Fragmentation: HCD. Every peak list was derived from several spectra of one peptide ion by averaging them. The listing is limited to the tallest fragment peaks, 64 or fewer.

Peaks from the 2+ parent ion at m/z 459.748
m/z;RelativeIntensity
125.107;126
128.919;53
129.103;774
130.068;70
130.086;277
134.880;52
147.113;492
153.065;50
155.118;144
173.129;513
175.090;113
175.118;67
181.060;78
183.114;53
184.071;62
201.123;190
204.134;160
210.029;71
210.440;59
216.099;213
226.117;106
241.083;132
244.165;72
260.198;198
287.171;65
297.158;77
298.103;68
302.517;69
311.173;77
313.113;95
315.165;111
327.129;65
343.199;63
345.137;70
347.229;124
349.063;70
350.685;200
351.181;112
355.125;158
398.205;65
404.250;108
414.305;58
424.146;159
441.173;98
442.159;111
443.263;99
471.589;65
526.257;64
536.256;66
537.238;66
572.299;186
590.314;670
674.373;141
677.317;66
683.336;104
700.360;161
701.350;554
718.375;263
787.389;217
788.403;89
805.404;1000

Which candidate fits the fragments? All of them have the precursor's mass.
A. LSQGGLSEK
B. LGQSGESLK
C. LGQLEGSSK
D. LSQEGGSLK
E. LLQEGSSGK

D, LSQEGGSLK.

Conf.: 99%
Peak annotations:
147.113	y1
260.198	y2
347.229	y3
404.250	y4
590.314	y6
718.375	y7
805.404	y8
201.123	b2
129.103	y1-H2O
130.086	y1-NH3
443.263	y5-H2O
572.299	y6-H2O
700.360	y7-H2O
701.350	y7-NH3
350.685	y7-H2O 2+
787.389	y8-H2O
183.114	b2-H2O
311.173	b3-H2O
173.129	a2
216.099	internal-SQ
315.165	internal-GGSL
327.129	internal-SQE-H2O
345.137	internal-SQE
351.181	y7-H2O 2+ isotope
788.403	y8-H2O isotope